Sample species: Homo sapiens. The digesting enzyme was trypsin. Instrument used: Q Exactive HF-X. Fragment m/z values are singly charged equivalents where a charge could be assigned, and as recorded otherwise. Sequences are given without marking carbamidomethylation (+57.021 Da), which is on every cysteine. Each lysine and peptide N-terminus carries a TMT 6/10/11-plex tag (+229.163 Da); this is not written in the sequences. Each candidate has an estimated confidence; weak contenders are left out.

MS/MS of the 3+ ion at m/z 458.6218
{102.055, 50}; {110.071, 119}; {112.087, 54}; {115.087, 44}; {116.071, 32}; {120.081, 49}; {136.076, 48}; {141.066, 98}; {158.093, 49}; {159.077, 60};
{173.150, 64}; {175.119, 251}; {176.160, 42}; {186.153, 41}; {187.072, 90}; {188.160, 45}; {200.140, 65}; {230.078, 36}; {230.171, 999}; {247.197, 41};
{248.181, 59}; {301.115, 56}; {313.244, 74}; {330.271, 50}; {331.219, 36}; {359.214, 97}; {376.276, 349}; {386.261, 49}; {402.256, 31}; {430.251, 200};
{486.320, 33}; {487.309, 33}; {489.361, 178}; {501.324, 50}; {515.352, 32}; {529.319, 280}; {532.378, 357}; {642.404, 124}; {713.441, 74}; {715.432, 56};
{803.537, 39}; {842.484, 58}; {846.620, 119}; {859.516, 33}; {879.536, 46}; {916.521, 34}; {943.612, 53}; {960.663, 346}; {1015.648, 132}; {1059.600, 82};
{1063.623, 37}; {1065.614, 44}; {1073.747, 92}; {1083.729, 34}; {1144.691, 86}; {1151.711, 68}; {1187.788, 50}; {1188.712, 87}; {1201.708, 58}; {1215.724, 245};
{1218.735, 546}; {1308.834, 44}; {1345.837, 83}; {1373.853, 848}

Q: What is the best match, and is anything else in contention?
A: EAVLAEKR (99%)

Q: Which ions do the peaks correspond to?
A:
102.055	imm. E
112.087	imm. R-NH3
158.093	y1-NH3
175.119	y1
230.171	whole tag
359.214	b1
402.256	a2
430.251	b2
501.324	a3
515.352	y2-NH3
529.319	b3
532.378	y2
642.404	b4
713.441	b5
715.432	y4-NH3
842.484	b6
1015.648	y7
1373.853	prec